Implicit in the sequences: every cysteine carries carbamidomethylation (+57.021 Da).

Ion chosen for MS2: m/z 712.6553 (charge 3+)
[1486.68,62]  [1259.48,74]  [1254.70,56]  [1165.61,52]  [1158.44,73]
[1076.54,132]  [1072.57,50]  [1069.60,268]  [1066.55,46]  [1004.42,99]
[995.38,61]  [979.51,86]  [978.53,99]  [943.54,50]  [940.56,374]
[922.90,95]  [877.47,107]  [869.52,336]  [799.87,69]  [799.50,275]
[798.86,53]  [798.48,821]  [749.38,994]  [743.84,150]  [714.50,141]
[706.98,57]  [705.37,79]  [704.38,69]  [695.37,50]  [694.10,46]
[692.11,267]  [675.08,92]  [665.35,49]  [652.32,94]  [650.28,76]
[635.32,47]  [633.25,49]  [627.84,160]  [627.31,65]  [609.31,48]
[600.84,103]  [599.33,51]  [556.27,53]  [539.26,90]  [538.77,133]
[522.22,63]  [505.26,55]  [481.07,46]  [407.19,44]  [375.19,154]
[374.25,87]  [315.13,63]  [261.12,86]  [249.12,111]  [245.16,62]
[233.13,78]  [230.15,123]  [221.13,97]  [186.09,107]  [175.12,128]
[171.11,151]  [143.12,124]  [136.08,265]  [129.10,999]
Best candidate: unidentified

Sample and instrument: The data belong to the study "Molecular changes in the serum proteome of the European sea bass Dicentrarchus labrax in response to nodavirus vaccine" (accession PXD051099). The sample was prepared from Dicentrarchus labrax. Sample details: material: blood serum. Protease used: trypsin. The instrument in this experiment was Orbitrap Exploris 480.